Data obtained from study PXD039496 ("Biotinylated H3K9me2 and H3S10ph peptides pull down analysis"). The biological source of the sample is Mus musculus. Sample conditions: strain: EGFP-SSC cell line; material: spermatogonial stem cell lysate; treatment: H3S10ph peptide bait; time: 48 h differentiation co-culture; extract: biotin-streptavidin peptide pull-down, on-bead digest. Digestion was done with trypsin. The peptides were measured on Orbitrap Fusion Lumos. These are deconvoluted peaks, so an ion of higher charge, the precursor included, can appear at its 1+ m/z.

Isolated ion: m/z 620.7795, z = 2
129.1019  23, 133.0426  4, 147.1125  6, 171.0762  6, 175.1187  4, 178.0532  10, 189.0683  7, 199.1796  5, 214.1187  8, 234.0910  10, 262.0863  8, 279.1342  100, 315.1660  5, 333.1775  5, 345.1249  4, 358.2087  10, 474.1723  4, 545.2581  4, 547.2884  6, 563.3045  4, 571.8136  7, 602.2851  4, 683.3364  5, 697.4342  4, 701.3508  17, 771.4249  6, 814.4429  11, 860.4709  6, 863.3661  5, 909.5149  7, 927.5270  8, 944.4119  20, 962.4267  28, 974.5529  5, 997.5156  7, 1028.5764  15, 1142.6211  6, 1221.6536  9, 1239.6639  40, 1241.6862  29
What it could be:
- C[+57.0215]TTEENKVPY [55%]
Neutral mass: 1239.544 Da
Labelled peaks:
129.1019  23 (none), 133.0426  4 (a1), 147.1125  6 (none), 171.0762  6 (none), 175.1187  4 (none), 178.0532  10 (none), 189.0683  7 (none), 199.1796  5 (none), 214.1187  8 (none), 234.0910  10 (a2), 262.0863  8 (b2), 279.1342  100 (y2), 315.1660  5 (none), 333.1775  5 (none), 345.1249  4 (b3-H2O), 358.2087  10 (none), 474.1723  4 (b4-H2O), 545.2581  4 (none), 547.2884  6 (none), 563.3045  4 (none), 571.8136  7 (none), 602.2851  4 (none), 683.3364  5 (none), 697.4342  4 (none), 701.3508  17 (none), 771.4249  6 (none), 814.4429  11 (none), 860.4709  6 (none), 863.3661  5 (b7), 909.5149  7 (none), 927.5270  8 (none), 944.4119  20 (b8-H2O), 962.4267  28 (b8), 974.5529  5 (none), 997.5156  7 (none), 1028.5764  15 (none), 1142.6211  6 (none), 1221.6536  9 (none), 1239.6639  40 (none), 1241.6862  29 (none)